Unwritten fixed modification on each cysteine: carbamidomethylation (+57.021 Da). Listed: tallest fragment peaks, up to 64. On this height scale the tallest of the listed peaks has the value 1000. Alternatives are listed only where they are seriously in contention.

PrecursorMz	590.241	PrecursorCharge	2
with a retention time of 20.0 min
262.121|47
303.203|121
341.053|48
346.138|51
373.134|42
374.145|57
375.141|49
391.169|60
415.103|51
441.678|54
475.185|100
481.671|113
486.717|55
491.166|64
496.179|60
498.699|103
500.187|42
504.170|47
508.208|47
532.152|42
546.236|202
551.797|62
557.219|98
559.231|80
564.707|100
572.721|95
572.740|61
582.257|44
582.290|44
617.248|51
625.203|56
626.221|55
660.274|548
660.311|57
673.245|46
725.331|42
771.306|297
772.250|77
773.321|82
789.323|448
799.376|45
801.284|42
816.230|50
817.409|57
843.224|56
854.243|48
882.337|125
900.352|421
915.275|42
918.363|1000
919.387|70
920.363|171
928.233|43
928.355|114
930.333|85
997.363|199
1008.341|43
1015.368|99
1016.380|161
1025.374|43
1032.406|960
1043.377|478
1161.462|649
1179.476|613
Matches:
1. FNEENY(ph)GVK, almost certain
Elemental formula: C49H71N12O20P | Monoisotopic mass: 1178.4645 Da | Cleavages seen: 6 of 8
Ions assigned:
* 262.121 = b(2)
* 303.203 = y(3)
* 373.134 = int NEE
* 415.103 = int NY(ph)G
* 546.236 = y(4)
* 660.274 = y(5)
* 771.306 = y(6)-H2O
* 789.323 = y(6)
* 900.352 = y(7)-H2O
* 918.363 = y(7)
* 1015.368 = b(8)-H2O
* 1032.406 = y(8)
* 1179.476 = precursor

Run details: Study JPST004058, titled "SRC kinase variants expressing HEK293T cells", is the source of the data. Taxonomy: Homo sapiens. Recorded for this sample: strain: HEK293T; material: cell lysate; extract: TiO2 phosphopeptide enrichment. The digest was prepared with trypsin.